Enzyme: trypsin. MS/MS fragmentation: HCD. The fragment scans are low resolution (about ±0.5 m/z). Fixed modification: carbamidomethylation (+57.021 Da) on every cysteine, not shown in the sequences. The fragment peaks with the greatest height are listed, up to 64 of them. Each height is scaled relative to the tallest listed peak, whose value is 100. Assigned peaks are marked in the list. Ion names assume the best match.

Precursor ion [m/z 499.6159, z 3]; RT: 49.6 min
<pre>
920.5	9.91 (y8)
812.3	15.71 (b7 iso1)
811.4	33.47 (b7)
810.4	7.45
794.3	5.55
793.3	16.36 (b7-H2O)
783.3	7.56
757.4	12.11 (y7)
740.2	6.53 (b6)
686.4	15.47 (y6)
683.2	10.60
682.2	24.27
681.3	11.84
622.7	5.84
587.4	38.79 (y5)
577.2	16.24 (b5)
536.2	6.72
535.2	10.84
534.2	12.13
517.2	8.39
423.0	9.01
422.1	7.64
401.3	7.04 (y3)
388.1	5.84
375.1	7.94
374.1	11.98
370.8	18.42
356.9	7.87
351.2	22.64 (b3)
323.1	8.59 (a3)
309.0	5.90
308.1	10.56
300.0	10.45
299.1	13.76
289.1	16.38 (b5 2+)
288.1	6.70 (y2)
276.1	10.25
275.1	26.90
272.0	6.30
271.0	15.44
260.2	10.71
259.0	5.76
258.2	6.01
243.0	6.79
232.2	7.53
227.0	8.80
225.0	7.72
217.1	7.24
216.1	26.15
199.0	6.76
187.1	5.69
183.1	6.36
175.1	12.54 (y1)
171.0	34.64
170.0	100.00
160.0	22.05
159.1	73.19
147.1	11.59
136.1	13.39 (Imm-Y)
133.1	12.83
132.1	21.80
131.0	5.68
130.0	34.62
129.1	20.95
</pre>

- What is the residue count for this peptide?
  Residue count: 13.

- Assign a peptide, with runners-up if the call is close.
  GRHPEYAVSVLLR
Reliability: 0.99
Lower-ranked matches: nothing close